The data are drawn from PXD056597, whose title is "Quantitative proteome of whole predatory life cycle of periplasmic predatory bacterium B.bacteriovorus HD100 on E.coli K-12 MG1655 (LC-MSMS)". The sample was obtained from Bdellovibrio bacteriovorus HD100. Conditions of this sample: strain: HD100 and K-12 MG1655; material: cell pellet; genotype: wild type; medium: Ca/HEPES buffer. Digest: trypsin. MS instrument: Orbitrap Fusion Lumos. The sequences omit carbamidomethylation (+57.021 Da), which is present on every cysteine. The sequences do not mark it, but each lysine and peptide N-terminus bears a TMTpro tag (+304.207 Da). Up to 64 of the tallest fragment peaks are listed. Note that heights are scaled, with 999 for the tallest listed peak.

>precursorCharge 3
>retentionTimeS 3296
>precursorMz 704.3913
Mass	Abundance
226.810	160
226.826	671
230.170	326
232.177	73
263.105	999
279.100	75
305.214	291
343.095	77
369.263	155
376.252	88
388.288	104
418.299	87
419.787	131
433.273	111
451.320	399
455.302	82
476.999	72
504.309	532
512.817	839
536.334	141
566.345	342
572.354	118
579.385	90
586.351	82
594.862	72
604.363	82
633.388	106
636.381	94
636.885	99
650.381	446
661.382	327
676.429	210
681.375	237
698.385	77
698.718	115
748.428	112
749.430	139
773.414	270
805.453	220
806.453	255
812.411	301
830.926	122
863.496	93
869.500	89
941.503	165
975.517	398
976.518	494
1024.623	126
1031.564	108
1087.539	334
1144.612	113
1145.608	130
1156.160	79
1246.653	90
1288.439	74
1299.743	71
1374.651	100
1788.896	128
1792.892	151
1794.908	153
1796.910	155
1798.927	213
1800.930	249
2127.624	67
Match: KTADFQMDDK (confidence 0.99)
PTMs: only the fixed ones
Chemical formula: C74[13C]21H154N16[15N]6O28S
Calculated mass: 2110.1550 Da
Error: -1.4 ppm
Backbone bonds with an ion: 9 of 9
Protein match: Isoleucine--tRNA ligase (ileS, Q6MKX0)
Position in protein: 983-992
Identified fragments:
451.320	y1
566.345	y2
681.375	y3
812.411	y4
1087.539	y6
1374.651	y9
369.263	b1^2
419.787	b2^2
455.302	b3^2
1024.623	b4
512.817	b4^2
586.351	b5^2
1299.743	b6
650.381	b6^2
773.414	b8^2
830.926	b9^2
504.309	b4-NH3^2
698.385	prec-H2O^3
698.718	prec-NH3^3
305.214	intact tag